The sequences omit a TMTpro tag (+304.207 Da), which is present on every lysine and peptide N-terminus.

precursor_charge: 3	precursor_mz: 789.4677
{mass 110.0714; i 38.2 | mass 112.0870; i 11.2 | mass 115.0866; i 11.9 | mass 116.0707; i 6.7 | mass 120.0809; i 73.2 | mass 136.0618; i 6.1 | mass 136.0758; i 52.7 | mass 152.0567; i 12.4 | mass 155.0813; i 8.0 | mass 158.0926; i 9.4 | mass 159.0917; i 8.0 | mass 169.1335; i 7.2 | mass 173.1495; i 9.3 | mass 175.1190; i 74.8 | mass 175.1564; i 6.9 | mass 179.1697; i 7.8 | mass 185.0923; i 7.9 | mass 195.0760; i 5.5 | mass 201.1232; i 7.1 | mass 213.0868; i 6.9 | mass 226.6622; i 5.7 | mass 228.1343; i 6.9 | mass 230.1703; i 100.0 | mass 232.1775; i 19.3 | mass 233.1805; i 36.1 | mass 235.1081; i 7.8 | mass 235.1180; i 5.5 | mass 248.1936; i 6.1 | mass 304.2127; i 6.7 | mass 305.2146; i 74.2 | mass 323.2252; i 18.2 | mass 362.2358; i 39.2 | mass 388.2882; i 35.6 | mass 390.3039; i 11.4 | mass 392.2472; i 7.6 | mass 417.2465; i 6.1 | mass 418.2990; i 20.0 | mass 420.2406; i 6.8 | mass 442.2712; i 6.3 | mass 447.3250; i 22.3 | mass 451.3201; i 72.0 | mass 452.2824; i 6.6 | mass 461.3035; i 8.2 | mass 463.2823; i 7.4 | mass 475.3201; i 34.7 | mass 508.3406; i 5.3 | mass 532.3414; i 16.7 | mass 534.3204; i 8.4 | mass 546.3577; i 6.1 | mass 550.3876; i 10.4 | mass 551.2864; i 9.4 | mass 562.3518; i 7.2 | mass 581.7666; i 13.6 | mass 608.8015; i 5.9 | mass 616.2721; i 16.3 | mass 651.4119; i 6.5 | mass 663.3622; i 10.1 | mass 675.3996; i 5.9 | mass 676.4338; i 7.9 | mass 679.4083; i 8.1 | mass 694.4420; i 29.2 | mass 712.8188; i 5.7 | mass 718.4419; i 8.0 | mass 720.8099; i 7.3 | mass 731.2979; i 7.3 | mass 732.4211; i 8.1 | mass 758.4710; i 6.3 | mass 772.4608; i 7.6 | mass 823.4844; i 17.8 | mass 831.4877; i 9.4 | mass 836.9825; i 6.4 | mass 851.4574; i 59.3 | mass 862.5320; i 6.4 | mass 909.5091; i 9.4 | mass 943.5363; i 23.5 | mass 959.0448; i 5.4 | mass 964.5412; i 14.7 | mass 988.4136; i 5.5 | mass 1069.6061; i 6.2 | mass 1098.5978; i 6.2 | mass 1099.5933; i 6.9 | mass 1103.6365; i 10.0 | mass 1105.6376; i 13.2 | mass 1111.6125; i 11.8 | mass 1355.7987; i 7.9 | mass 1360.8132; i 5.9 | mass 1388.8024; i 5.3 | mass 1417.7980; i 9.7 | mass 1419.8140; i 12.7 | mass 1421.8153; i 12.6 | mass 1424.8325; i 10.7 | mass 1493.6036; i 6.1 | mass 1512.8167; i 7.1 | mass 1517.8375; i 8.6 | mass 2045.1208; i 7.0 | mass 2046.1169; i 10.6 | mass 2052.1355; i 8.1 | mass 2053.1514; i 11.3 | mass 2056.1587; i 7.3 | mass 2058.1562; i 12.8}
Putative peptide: GIGFGDIFKEGSVK (0.99)
Molecular formula: C91[13C]21H179N19[15N]6O29
Theoretical neutral mass: 2365.3827 Da
Precursor error: -0.6 ppm
Bonds covered: 11 of 13
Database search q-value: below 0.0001
Protein match: CD2-associated protein (CD2AP, Q9Y5K6)
Location: 213-226
Observed mass: 2365.381 Da
Ions assigned:
y1 +K 451.3201
y2 +V 550.3876
y4 +GS 694.4420
y5 +E 823.4844
y8 2+ +IFK 758.4710
b1 +G 362.2358
b2 +I 475.3201
b3 +G 532.3414
b4 +F 679.4083
b6 +GD 851.4574
b7 +I 964.5412
b8 +F 1111.6125
b9 2+ +K 772.4608
b10 2+ +E 836.9825
y4-H2O 676.4338
a2 447.3250
a4 651.4119
Imm-F 120.0809
cleaved tag 305.2146

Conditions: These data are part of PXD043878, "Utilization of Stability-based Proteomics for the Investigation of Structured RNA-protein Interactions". The biological material was derived from Homo sapiens. Sample conditions: strain: LNCaP; material: nuclear lysate. The peptides result from digestion with trypsin. MS2 spectra: HCD, acquired on Orbitrap Exploris 480.